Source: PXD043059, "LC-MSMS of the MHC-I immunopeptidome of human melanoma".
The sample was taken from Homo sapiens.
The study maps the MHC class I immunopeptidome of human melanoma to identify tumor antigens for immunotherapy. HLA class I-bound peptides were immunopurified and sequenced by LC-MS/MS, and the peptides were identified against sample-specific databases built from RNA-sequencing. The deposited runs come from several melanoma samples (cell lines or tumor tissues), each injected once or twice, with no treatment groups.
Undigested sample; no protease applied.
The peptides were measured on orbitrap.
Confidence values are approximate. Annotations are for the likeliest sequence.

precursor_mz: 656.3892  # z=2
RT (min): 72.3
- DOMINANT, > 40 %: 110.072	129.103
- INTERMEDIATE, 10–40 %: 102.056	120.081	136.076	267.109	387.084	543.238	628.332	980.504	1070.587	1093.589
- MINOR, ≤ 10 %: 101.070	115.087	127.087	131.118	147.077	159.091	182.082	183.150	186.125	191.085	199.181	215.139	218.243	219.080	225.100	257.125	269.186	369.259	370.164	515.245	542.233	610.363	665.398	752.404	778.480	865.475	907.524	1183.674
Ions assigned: immonium E 102.056, immonium Y 136.076, y1 182.082, y5 665.398, y6 778.480, y7 907.524, y8 1070.587, y9 1183.674
Match: KLYELIITRY 99%
PTMs: none | Chemical formula: C63H102N14O16 | Calculated monoisotopic mass: 1310.7598 Da | Bonds covered: 6 of 9 | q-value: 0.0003 | Precursor neutral mass: 1310.764 Da